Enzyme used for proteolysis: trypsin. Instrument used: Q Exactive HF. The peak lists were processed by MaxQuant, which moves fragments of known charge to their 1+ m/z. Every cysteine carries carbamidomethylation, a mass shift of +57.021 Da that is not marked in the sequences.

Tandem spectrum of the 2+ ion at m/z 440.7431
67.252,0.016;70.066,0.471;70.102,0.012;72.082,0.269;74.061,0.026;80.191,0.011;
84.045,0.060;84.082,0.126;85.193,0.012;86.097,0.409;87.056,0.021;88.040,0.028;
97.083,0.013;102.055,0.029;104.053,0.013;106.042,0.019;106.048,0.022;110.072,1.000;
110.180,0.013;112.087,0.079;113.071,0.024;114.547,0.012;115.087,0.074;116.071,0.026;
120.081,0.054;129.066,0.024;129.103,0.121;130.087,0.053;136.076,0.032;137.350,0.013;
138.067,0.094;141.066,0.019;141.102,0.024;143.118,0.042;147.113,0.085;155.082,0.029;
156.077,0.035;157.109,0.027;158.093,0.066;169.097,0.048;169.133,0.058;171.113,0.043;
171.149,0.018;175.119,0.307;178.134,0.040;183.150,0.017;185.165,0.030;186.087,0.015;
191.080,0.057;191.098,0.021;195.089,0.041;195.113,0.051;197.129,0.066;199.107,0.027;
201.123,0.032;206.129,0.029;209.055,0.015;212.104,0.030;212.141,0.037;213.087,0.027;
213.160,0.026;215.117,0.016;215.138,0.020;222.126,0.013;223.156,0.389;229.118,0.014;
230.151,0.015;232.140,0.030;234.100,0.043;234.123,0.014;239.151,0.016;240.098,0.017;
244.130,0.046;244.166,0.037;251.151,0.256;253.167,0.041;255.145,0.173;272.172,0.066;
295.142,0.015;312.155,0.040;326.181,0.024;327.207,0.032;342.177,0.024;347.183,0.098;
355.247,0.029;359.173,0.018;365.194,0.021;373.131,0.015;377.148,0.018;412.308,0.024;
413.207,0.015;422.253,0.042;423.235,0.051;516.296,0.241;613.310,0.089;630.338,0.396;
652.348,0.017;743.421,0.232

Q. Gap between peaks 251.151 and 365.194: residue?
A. A difference of 114.043 is observed; it matches asparagine (N), residue mass 114.043.

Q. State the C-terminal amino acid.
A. Arginine [R].

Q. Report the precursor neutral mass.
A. The expression (m/z − 1.00728) × 2 evaluates to 879.472 Da.

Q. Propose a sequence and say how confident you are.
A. HLNPFPR (confidence 98%)

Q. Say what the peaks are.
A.
70.066,imm P
86.097,imm L/I
87.056,imm N
110.072,imm H
112.087,imm R-NH3
120.081,imm F
157.109,y_1-H2O
158.093,y_1-NH3
175.119,y_1
212.104,int. NP
223.156,a_2
251.151,b_2
255.145,y_2-NH3
272.172,y_2
347.183,b_3-H2O
359.173,int. NPF
365.194,b_3
516.296,y_4
613.310,y_5-NH3
630.338,y_5
743.421,y_6